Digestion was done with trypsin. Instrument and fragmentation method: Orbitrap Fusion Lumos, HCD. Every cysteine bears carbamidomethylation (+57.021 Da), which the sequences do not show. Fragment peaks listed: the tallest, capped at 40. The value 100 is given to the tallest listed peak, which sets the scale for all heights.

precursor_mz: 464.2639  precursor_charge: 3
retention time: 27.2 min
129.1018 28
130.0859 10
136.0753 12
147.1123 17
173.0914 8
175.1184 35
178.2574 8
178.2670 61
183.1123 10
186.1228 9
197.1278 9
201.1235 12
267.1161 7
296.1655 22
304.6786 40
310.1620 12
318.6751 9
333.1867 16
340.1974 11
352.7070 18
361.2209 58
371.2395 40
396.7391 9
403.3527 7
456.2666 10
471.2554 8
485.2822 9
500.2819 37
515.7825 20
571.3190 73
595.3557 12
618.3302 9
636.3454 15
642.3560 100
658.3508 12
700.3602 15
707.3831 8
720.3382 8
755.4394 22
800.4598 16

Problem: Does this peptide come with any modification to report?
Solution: Nope.

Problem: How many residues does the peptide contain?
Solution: 12 residues in total.

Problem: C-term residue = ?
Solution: Arginine [R].

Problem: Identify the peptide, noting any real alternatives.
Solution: HKEQLLAAEPVR [very strong, 99%]

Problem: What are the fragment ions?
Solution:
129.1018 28 none
130.0859 10 none
136.0753 12 none
147.1123 17 none
173.0914 8 none
175.1184 35 y1
178.2574 8 none
178.2670 61 none
183.1123 10 none
186.1228 9 y3^2+
197.1278 9 internal PV
201.1235 12 none
267.1161 7 none
296.1655 22 none
304.6786 40 none
310.1620 12 b5-NH3^2+
318.6751 9 b5^2+
333.1867 16 none
340.1974 11 none
352.7070 18 none
361.2209 58 none
371.2395 40 y3
396.7391 9 none
403.3527 7 none
456.2666 10 none
471.2554 8 none
485.2822 9 none
500.2819 37 y4
515.7825 20 none
571.3190 73 y5
595.3557 12 none
618.3302 9 b5-H2O
636.3454 15 b5
642.3560 100 y6
658.3508 12 none
700.3602 15 none
707.3831 8 none
720.3382 8 none
755.4394 22 y7
800.4598 16 none

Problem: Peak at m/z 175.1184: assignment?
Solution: m/z 175.1184 is assigned as y1, that is, the last residue (R), charge 1+.